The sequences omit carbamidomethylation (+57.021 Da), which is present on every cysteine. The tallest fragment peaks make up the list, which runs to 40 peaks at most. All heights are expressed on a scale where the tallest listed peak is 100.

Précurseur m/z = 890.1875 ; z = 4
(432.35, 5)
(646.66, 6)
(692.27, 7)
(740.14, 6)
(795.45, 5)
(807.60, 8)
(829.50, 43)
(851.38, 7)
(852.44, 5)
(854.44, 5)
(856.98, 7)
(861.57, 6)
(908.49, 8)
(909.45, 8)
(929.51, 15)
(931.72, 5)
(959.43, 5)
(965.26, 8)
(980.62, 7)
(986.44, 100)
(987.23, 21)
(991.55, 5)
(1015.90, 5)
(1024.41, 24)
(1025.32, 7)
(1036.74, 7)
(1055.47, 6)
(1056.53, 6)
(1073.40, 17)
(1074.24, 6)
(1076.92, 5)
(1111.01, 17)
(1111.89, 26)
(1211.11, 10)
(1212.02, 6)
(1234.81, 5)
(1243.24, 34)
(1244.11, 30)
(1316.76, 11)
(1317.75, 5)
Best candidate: LAGADPSTVEMCYPPIIQSGGNYNLKFSVVSDK
Estimated confidence: unlikely
Neutral mass: 3556.721 Da
Annotation: 829.50 y22(3+) | 908.49 b17(2+) | 909.45 y8 | 1015.90 b19(2+) | 1024.41 y19-H2O(2+) | 1073.40 b21(2+) or y20-H2O(2+) | 1234.81 y22-H2O(2+) | 1243.24 y22(2+)

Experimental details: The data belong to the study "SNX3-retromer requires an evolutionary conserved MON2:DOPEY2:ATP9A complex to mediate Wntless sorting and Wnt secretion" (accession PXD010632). This sample is of Homo sapiens origin. Digested with trypsin. Instrument: LTQ Orbitrap Velos, CID. Fragment m/z values are accurate only to about 0.5.